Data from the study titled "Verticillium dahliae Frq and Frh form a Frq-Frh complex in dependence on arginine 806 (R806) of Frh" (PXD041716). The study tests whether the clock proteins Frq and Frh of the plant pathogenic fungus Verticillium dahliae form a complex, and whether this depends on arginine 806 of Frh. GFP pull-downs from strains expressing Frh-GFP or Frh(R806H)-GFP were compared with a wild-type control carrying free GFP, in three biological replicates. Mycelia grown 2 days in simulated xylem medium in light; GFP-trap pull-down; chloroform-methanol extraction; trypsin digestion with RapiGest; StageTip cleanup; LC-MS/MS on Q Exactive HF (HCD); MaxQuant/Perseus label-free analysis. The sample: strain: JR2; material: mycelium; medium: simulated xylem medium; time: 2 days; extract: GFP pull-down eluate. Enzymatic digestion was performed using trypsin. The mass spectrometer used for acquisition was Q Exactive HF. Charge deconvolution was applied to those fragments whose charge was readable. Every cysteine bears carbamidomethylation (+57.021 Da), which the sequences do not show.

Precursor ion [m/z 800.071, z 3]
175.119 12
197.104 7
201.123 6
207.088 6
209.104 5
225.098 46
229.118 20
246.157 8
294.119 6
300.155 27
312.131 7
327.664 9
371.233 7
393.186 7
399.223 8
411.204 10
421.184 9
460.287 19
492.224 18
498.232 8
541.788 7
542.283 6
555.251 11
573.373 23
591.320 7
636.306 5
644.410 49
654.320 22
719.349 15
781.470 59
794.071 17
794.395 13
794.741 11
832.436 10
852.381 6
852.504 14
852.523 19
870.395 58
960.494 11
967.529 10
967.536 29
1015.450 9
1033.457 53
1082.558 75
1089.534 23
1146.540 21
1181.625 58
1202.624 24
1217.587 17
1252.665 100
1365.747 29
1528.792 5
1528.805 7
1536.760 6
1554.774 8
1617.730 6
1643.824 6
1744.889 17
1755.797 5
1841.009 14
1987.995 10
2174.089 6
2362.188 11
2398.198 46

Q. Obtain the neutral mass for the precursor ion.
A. M = (m/z − 1.00728) × 3 = 2397.191 Da.

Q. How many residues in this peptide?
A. Residue count: 23.

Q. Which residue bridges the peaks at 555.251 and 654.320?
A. A gap of 99.069 fits valine (V), residue mass 99.068.

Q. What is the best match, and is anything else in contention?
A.
1. HSSVSGVTDYLAVDDAHAITLAR, secure, 99%

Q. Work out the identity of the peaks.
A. 175.119: y1, 246.157: y2, 460.287: y4, 573.373: y5, 644.410: y6, 781.470: y7, 852.504: y8, 967.529: y9, 1082.558: y10, 541.788: y10++, 1181.625: y11, 591.320: y11++, 1252.665: y12, 1365.747: y13, 1528.805: y14, 1643.824: y15, 1744.889: y16, 1987.995: y19, 2174.089: y21, 225.098: b2, 312.131: b3, 411.204: b4, 498.232: b5, 555.251: b6, 654.320: b7, 327.664: b7++, 870.395: b9, 1033.457: b10, 1146.540: b11, 1217.587: b12, 1617.730: b16, 207.088: b2-H2O, 294.119: b3-H2O, 393.186: b4-H2O, 636.306: b7-H2O, 852.381: b9-H2O, 1015.450: b10-H2O, 197.104: a2, 794.071: precursor-H2O+++, 794.395: precursor-NH3+++, 2398.198: precursor, 201.123: int VT, 209.104: int AH, 399.223: int LAVD

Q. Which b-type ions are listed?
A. b2, b3, b4, b5, b6, b7, b9, b10, b11, b12 and b16.